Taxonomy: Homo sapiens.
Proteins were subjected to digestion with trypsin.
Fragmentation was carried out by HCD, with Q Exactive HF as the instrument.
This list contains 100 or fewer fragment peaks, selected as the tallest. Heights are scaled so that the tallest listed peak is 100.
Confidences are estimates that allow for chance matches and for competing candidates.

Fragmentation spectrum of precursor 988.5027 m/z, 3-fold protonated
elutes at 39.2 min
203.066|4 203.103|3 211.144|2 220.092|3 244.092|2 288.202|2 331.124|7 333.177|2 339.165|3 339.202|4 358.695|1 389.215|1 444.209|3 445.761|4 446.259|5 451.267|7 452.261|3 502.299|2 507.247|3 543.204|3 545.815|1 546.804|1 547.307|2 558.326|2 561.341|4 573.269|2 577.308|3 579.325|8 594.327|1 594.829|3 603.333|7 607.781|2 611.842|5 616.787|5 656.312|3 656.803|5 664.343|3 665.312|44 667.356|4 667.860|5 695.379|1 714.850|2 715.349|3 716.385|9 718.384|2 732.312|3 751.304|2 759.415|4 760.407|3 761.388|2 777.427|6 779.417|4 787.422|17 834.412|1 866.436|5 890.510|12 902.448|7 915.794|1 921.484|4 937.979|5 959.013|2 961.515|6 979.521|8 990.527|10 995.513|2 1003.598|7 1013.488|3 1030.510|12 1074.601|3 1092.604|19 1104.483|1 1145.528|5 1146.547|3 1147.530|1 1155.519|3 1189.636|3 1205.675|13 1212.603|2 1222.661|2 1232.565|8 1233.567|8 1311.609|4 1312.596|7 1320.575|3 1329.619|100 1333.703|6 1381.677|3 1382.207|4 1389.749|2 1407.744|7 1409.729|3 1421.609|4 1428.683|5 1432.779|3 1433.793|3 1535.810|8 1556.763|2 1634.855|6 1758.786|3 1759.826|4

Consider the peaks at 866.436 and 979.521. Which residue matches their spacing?
The observed gap, 113.085, agrees with the residue mass of leucine or isoleucine (L/I), 113.084.

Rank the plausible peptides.
TTPLQTHSIIISDQVPSDQDAHQYLR
Probability: 99%

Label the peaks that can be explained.
1329.62 y_11, 665.31 y_11²⁺, 1092.60 b_10, 787.42 y_6, 1205.68 b_11, 1030.51 y_8, 716.39 y_5, 979.52 b_9, 1233.57 y_10 isotope, 579.33 y_4, 1535.81 b_14, 1232.57 y_10, 331.12 int SDQ, 1312.60 y_11-NH3, 451.27 y_3, 902.45 y_7, 1407.74 b_13, 961.52 b_9-H2O, 1634.86 b_15, 656.80 y_11-NH3²⁺, 1428.68 y_12, 616.79 y_10²⁺, 866.44 b_8, 1145.53 y_9, 203.07 int SD, 339.20 int PLQ, 1311.61 y_11-H2O, 1758.79 y_15, 715.35 y_12²⁺ isotope, 203.10 b_2, 543.20 int PSDQD, 444.21 int ISDQ, 577.31 int PLQTH, 594.83 b_11-NH3²⁺, 664.34 int PLQTHS, 1013.49 y_8-NH3, 507.25 y_8-NH3²⁺, 1074.60 b_10-H2O, 656.31 y_11-H2O²⁺, 573.27 y_9²⁺, 211.14 int PL, 244.09 int DQ, 714.85 y_12²⁺, 761.39 b_7-H2O, 288.20 y_2, 607.78 y_10-H2O²⁺, 1556.76 y_13, 1389.75 b_13-H2O, 546.80 b_10²⁺, 695.38 b_13-H2O²⁺, 358.70 y_5²⁺

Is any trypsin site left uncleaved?
Missed sites: 0.